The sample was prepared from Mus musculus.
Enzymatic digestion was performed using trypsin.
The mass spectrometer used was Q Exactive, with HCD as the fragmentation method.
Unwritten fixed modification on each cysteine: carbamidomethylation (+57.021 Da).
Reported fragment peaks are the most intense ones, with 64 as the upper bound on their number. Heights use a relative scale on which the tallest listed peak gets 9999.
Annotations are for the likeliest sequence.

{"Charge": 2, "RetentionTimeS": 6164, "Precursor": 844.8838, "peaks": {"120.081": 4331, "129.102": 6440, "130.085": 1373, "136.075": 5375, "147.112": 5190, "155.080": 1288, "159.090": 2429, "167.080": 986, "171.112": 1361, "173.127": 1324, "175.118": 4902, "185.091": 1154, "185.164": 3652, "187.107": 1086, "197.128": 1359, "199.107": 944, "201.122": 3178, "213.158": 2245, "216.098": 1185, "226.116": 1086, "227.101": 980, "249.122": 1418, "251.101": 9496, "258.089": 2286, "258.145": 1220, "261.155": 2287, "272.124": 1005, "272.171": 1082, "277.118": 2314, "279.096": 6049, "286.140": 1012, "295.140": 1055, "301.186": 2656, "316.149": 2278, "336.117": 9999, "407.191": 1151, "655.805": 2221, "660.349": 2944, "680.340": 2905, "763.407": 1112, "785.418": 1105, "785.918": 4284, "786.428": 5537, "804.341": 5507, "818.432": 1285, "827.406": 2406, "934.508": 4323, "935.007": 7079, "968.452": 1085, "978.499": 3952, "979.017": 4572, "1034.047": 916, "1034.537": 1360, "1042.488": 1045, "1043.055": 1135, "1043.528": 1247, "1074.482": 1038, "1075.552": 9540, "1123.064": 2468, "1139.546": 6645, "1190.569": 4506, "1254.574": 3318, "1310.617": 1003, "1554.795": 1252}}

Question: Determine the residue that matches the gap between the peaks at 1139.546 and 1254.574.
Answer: Gap of 115.028 observed, consistent with residue mass 115.027 for aspartate (D).

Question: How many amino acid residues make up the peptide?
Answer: It contains 15 residues.

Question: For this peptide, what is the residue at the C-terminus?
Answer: It is arginine (R).

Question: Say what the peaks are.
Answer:
175.118	y1 +R
680.340	y6
827.406	y7 +F
1042.488	y9 +SQ
1139.546	y10 +P
1254.574	y11 +D
279.096	b2 +DY
336.117	b3 +G
763.407	y7-CH4SO
978.499	y9-CH4SO
1075.552	y10-CH4SO
1190.569	y11-CH4SO
251.101	a2
272.124	internal-GVD
120.081	immonium F
136.075	immonium Y

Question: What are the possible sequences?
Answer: DYGVDPSQFSGTLM[Oxidation]R (0.99)